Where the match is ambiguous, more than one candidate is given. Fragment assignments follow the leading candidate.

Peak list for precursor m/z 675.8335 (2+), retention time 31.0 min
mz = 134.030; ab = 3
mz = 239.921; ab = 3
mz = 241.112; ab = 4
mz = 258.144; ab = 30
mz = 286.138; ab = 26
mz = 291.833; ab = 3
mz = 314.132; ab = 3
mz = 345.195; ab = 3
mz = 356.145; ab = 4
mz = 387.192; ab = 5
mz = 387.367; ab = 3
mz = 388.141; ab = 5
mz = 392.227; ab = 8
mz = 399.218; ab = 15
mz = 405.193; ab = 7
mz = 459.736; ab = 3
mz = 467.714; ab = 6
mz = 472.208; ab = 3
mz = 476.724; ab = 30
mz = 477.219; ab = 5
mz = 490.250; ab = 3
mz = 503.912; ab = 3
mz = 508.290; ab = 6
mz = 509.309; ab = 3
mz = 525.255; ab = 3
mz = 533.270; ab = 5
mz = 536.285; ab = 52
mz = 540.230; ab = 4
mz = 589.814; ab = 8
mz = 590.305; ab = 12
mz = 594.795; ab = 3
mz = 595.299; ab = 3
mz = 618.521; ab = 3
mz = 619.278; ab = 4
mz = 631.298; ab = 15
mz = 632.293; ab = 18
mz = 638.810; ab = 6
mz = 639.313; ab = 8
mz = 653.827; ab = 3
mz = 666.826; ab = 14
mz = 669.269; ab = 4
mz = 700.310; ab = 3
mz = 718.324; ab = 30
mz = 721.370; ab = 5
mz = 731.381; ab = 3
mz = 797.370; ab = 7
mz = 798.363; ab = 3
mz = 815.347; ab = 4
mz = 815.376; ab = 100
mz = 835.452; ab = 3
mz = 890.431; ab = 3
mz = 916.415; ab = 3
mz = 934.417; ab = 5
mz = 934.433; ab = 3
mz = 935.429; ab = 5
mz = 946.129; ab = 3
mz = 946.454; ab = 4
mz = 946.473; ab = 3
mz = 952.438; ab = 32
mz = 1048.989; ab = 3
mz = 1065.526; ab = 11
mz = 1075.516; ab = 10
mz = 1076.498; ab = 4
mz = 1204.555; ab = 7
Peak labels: 405.193: y3 +EEK, 631.298: y5 +PE, 718.324: y6 +S, 815.376: y7 +P, 952.438: y8 +H, 476.724: y8^2+, 1065.526: y9 +L, 533.270: y9^2+, 589.814: y10^2+ +L, 286.138: b2 +(cam)-DL, 399.218: b3 +L, 536.285: b4 +H, 946.454: b8, 1075.516: b9 +E, 1204.555: b10 +E, 387.192: y3-18, 700.310: y6-18, 797.370: y7-18, 798.363: y7-17, 934.433: y8-18, 935.429: y8-17, 467.714: y8-18^2+, 258.144: a2, 508.290: a4, 666.826: parent-18^2+, 356.145: internal-PEE, 540.230: internal-PSPEE
Proposed sequence: (cam)-DLLHPSPEEEK, 0.90
Chemical formula: C58H91N15O22 | Bonds covered: 9 of 10 | Observed mass: 1349.652 Da

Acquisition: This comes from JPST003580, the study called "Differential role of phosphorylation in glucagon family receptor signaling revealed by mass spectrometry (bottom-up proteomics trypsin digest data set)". Sample origin: Homo sapiens. Sample conditions: strain: FreeStyle 293-F; material: cells; treatment: GIP (1-42); dose: 1 µM; time: 10 min. Digestion enzyme: trypsin.